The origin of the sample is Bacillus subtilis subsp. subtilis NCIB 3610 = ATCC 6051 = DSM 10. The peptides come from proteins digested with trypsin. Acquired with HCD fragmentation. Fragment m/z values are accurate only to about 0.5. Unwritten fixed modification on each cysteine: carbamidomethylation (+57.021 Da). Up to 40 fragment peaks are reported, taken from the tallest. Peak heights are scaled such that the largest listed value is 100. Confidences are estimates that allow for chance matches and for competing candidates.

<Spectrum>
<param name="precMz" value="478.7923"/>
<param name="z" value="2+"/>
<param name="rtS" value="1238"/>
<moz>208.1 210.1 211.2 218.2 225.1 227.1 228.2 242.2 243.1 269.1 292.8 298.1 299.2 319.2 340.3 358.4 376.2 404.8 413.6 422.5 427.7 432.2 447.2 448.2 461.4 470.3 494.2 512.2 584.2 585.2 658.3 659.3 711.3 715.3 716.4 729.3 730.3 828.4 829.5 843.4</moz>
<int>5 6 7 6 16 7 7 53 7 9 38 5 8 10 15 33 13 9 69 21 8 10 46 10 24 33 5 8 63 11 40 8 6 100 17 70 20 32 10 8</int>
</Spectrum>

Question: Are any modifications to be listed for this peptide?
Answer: Nope.

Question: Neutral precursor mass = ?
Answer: 955.570 Da, calculated as (m/z − 1.00728) × 2.

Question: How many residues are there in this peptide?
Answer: The peptide has 9 residues.

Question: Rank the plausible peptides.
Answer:
#1 KVAPELTAK (confidence 99%)

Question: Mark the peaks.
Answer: y7 (729.3) | y6 (658.3) | y8 (828.4) | y7 isotope (730.3) | y8 isotope (829.5) | y3 (319.2) | y4 (432.2) | y6 isotope (659.3) | b3 (299.2) | b2-NH3 (211.2) | y2 (218.2) | b2-H2O (210.1)

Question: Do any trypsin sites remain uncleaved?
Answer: Missed sites: 1, after K1.